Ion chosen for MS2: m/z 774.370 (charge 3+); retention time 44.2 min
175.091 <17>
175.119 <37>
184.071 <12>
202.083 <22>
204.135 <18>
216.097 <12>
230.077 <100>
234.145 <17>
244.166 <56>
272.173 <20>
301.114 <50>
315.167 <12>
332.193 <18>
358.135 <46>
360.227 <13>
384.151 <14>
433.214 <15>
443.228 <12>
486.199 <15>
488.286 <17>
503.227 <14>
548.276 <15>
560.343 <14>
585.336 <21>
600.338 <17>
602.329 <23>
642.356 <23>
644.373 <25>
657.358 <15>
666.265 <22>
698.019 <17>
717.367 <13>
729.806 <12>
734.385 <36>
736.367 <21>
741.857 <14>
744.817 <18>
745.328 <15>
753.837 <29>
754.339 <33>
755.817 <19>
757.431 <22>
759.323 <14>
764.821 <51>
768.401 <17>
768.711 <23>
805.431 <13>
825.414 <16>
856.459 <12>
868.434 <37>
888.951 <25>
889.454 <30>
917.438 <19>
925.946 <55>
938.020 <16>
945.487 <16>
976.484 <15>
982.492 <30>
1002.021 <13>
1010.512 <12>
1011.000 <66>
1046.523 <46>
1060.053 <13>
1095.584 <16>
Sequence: NDAGIDSTNNKKEEYGPGVQGK
Confidence in the match: 0.99
Calculated mass: 2320.0931 Da
Intensity explained: 42%
Cleavages seen: 12 of 21
Species: Homo sapiens
Measured neutral mass: 2320.088 Da
Residues the ladder does not order: N1-D2, S7-N9, N10-E14, G18-V19, G21-K22
Explained peaks: 204.135 -> y2; 332.193 -> y3; 488.286 -> y5; 585.336 -> y6; 642.356 -> y7; 805.431 -> y8; 717.367 -> y13(2+); 868.434 -> y16(2+); 925.946 -> y17(2+); 982.492 -> y18(2+); 1011.000 -> y19(2+); 1046.523 -> y20(2+); 698.019 -> y20(3+); 230.077 -> b2; 301.114 -> b3; 358.135 -> b4; 315.167 -> y3-NH3; 917.438 -> y9-NH3; 202.083 -> a2; 216.097 -> internal TN

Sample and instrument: The study covers Homo sapiens and Mus musculus. Cleavage enzyme: trypsin. These spectra were measured on Q Exactive.